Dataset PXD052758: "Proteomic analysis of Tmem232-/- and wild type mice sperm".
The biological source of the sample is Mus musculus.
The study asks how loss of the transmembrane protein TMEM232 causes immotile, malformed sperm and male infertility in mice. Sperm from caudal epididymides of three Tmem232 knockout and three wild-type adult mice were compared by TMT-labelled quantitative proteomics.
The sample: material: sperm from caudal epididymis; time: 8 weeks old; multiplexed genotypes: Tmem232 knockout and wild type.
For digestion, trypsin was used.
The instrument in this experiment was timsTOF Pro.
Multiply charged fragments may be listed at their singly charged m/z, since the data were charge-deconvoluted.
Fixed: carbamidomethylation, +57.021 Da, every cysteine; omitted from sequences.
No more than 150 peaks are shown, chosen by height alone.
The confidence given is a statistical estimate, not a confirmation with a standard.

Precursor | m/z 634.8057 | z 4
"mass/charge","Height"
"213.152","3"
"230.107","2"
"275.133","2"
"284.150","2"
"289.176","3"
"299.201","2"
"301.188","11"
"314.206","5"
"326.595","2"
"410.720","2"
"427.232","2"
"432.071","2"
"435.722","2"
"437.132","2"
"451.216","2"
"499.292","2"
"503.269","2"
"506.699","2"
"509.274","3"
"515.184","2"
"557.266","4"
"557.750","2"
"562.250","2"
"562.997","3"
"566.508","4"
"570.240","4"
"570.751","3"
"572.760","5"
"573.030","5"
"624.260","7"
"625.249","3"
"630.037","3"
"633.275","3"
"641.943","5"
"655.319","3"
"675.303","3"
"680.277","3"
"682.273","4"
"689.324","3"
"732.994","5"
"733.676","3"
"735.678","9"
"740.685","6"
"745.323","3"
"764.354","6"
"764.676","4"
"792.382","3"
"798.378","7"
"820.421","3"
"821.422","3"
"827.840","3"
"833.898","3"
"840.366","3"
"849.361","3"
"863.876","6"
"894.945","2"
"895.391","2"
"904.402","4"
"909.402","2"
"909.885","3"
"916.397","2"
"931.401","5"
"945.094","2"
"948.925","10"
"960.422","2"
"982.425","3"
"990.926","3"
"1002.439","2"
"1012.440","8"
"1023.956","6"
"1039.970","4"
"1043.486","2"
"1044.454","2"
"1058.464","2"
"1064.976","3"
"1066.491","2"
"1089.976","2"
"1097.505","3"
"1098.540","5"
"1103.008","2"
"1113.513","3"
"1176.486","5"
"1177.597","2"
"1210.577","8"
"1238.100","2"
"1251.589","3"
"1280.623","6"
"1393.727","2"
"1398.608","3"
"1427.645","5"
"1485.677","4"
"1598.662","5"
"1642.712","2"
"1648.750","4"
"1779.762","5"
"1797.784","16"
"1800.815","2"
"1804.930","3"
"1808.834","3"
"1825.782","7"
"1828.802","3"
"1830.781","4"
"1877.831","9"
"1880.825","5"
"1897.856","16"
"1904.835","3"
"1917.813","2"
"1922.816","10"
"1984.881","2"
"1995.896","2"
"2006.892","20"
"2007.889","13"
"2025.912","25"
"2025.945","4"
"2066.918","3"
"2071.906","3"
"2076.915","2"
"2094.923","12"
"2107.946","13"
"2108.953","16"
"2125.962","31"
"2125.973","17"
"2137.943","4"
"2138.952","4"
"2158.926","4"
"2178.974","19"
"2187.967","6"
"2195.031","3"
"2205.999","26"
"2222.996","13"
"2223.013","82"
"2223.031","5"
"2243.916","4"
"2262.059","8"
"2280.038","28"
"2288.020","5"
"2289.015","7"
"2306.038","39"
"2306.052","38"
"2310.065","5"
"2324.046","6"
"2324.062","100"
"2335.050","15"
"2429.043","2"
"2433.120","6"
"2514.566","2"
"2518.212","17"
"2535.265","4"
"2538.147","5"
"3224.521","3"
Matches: unassigned